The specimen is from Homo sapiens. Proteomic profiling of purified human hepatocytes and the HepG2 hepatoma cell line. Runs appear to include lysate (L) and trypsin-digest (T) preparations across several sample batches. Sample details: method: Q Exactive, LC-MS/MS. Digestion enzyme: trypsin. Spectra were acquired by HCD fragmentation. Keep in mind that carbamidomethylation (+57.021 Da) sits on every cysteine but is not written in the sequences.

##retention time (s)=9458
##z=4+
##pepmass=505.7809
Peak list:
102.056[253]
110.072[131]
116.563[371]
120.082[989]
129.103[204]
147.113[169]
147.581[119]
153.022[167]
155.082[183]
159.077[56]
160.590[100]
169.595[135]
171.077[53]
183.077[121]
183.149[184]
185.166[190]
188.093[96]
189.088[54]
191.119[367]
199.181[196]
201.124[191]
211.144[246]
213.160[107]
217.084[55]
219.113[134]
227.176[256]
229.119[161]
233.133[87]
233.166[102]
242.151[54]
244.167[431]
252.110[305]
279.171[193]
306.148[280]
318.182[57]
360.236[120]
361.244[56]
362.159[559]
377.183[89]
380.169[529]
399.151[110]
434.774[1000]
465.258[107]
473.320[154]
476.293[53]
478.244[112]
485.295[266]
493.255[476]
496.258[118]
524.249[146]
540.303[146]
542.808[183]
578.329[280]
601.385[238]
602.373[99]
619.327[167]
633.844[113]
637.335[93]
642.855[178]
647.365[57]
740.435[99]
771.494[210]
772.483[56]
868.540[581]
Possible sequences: {"AFTGFIVEADTPGIQIGRK": "99%"}
Mods: none
Calculated mass: 2019.0789 Da
Matched intensity: 57%
From protein: Medium-chain specific acyl-CoA dehydrogenase, mitochondrial (ACADM, P11310)
Protein positions: 218-236
Species: Homo sapiens
Order not shown by the fragments: A1-F2, T3-G4, G13-I14, G17-R18
Matched peaks: 147.113 (y1), 360.236 (y3), 473.320 (y4), 601.385 (y5), 771.494 (y7), 868.540 (y8), 434.774 (y8++), 485.295 (y9++), 542.808 (y10++), 578.329 (y11++), 642.855 (y12++), 219.113 (b2), 377.183 (b4), 524.249 (b5), 637.335 (b6), 129.103 (y1-H2O), 476.293 (y9-H2O++), 633.844 (y12-H2O++), 619.327 (b6-H2O), 191.119 (a2), 496.258 (a5), 155.082 (int PG), 159.077 (int TG), 185.166 (int IV-CO), 189.088 (int DT-CO), 201.124 (int VE-CO), 213.160 (int IV), 217.084 (int DT), 229.119 (int VE), 242.151 (int IQ), 306.148 (int FTG), 318.182 (int GFI), 102.056 (imm(E)), 120.082 (imm(F))